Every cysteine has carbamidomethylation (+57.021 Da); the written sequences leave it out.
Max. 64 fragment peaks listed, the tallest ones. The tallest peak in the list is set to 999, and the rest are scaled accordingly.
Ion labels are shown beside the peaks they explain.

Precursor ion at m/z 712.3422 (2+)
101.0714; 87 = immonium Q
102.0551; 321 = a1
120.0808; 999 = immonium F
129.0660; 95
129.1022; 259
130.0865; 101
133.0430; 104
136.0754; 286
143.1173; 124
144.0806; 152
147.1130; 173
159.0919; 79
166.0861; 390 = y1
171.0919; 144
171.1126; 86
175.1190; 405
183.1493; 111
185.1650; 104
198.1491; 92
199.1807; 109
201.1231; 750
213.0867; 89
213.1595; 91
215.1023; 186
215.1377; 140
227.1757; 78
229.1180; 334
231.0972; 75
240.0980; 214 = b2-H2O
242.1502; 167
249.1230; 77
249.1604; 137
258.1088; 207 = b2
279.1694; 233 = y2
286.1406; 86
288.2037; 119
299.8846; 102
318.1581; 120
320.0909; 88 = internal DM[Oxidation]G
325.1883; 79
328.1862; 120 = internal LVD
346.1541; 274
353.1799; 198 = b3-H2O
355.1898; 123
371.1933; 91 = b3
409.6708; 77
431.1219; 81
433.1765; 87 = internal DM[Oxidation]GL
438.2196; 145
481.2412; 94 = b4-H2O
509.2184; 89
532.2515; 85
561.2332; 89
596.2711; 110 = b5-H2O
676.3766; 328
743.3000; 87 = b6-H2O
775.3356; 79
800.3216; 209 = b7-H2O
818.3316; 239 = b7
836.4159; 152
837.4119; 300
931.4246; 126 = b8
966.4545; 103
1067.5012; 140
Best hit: EQLQDM[Oxidation]GLVDLF (99%)
Chemical formula: C62H98N14O22S | Mass error: -0.2 ppm

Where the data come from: Sample: Homo sapiens. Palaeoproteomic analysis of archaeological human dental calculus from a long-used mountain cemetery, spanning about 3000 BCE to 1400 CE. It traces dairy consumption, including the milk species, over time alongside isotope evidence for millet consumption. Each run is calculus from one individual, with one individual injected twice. Experimental condition: material: dental calculus; extract: EDTA demineralization, FASP tryptic digest. Protein digestion was performed with trypsin. Mass spectrometer used: Q Exactive HF.